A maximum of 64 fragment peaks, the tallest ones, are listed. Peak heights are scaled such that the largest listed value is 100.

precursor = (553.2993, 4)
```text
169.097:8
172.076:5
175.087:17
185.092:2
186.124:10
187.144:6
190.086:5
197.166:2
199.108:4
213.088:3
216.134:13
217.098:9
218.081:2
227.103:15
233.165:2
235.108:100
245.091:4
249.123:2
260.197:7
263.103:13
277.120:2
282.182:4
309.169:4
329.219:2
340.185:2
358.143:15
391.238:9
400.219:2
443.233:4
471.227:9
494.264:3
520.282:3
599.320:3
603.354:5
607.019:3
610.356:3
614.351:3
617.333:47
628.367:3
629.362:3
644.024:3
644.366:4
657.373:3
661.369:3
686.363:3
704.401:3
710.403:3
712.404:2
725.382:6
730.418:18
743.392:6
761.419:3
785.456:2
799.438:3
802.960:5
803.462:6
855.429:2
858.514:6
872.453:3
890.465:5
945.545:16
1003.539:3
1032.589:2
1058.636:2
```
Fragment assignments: internal PE-CO 199.108 | internal SK 216.134 | internal PE 227.103 | a2 235.108 | b2-H2O 245.091 | internal FE-CO 249.123 | y2 260.197 | b2 263.103 | internal FE 277.120 | y5 2+ 309.169 | internal LSK 329.219 | internal LPE 340.185 | internal PEM 358.143 | y3 391.238 | internal K(+57.02)VD 400.219 | internal LPEM 471.227 | b12 3+ 494.264 | y4 520.282 | y5-H2O 599.320 | y10 2+ 603.354 | y15 3+ 607.019 | y5 617.333 | y12 2+ 710.403 | y6-H2O 712.404 | y6 730.418 | y13 2+ 802.960 | y13 2+ isotope 803.462 | y7 858.514 | b7-H2O 872.453 | b7 890.465 | y8 945.545 | y9 1058.636
Sequence: DFETLK(+57.02)VDFLSKLPEMLK
Probability: 85%
Lower-ranked matches: anything else - 15%
Modified residues: carbamidomethylation on K6
Elemental formula: C102H164N22O30S
Intensity explained: 71%
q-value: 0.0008
Protein: Glutathione S-transferase class-mu 26 kDa isozyme (P08515)
Residues: 114-131
Organism: Schistosoma japonicum
Neutral mass: 2209.168 Da

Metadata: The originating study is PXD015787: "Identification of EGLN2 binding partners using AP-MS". Species sampled: Homo sapiens. Recorded for this sample: material: cell lysate GST pull-down; extract: GST affinity purification, tryptic peptides. Digestion: trypsin. Precursors were fragmented using HCD; instrument: Q Exactive.